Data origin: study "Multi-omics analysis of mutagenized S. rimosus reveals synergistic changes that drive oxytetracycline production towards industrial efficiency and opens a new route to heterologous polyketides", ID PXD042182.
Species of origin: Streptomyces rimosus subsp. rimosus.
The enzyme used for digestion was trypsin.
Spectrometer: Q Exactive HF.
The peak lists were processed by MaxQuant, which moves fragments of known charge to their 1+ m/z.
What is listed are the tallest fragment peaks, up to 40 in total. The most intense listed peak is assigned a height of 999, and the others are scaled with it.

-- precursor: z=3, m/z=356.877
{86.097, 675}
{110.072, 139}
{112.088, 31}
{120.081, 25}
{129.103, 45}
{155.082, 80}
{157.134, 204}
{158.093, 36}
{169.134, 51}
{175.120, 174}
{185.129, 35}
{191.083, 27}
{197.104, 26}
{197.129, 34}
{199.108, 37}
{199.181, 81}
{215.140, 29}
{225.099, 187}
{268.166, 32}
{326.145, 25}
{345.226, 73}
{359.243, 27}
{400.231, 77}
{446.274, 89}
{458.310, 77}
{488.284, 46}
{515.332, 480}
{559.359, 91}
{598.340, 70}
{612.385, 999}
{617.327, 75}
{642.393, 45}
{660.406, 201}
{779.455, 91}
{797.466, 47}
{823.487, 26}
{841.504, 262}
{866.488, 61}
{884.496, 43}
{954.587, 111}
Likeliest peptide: ALSHTLSALR - 0.99
Modifications: none | Chemical formula: C46H81N15O14 | Calculated monoisotopic mass: 1067.6087 Da | Explained intensity: 41% | Bond coverage: 7 of 9 | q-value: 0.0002 | Organism: Streptomyces rimosus | Order not fixed by the main ion series: A1-L2, A8-L9
Ions assigned:
{86.097, 675} immonium L/I
{110.072, 139} immonium H
{112.088, 31} immonium R-17
{120.081, 25} ?
{129.103, 45} ?
{155.082, 80} ?
{157.134, 204} a2
{158.093, 36} y1-17
{169.134, 51} ?
{175.120, 174} y1
{185.129, 35} b2
{191.083, 27} ?
{197.104, 26} ?
{197.129, 34} ?
{199.108, 37} ?
{199.181, 81} ?
{215.140, 29} ?
{225.099, 187} ?
{268.166, 32} ?
{326.145, 25} internal SHT
{345.226, 73} ?
{359.243, 27} y3
{400.231, 77} ?
{446.274, 89} y4
{458.310, 77} ?
{488.284, 46} ?
{515.332, 480} ?
{559.359, 91} y5
{598.340, 70} ?
{612.385, 999} ?
{617.327, 75} ?
{642.393, 45} y6-18
{660.406, 201} y6
{779.455, 91} y7-18
{797.466, 47} y7
{823.487, 26} ?
{841.504, 262} ?
{866.488, 61} y8-18
{884.496, 43} y8
{954.587, 111} ?